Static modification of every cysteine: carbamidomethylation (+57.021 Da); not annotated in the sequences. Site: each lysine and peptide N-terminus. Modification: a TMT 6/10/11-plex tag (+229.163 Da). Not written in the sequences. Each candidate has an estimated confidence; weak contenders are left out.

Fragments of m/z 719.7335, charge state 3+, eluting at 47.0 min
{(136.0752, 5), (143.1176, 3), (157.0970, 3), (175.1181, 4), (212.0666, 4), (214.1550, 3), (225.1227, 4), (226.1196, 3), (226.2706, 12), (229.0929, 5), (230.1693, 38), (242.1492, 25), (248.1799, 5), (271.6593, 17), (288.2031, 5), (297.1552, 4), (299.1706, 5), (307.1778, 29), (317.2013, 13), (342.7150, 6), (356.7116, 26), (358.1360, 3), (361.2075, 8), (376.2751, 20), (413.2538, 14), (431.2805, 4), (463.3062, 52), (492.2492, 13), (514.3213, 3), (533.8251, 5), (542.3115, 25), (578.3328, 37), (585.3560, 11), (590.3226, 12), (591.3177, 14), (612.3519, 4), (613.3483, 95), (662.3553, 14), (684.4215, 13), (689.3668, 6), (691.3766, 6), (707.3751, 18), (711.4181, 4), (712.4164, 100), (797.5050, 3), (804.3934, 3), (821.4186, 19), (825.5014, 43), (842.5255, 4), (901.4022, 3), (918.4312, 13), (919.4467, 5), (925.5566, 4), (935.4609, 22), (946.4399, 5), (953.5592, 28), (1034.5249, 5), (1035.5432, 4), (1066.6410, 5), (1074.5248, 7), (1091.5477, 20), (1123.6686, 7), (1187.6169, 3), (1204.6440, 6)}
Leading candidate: SPQAVLQLGVNNEDSK (confident)
Chemical formula: C87[13C]8H159N23[15N]2O31; Error: -2.6 ppm; Share of listed intensity explained: 74%; Bonds covered: 14 of 15; From protein: COMM domain-containing protein 10 (COMMD10, Q9Y6G5); Species: Homo sapiens; Neutral mass: 2156.179 Da; Stretches of unproven order: P2-Q3
Marked peaks: [(712.4164, "b5"), (613.3483, "b4"), (463.3062, "y2"), (825.5014, "b6"), (230.1693, "cleaved tag"), (578.3328, "y3"), (953.5592, "b7"), (242.1492, "LQ internal"), (542.3115, "b3"), (935.4609, "y6"), (1091.5477, "y8"), (376.2751, "y1"), (821.4186, "y5"), (707.3751, "y4"), (918.4312, "y6-NH3"), (317.2013, "b1"), (684.4215, "a5"), (585.3560, "a4"), (1123.6686, "b9"), (1074.5248, "y8-NH3"), (1204.6440, "y9"), (689.3668, "y4-H2O"), (299.1706, "QAV internal"), (1034.5249, "y7"), (229.0929, "NN internal"), (1066.6410, "b8"), (297.1552, "PQA internal"), (1187.6169, "y9-NH3"), (226.1196, "PQ internal"), (804.3934, "y5-NH3"), (358.1360, "NNE internal"), (214.1550, "LQ-CO internal"), (514.3213, "a3"), (797.5050, "a6"), (157.0970, "GV internal")]

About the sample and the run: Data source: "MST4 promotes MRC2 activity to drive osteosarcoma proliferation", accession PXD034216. The origin of the sample is Homo sapiens. Sample details: strain: SaOS-2; material: osteosarcoma cells; tmt mix: MST4 overexpression and empty vector control, three replicates each. The protease used was trypsin. Tandem mass spectra were obtained on Orbitrap Fusion by means of HCD fragmentation.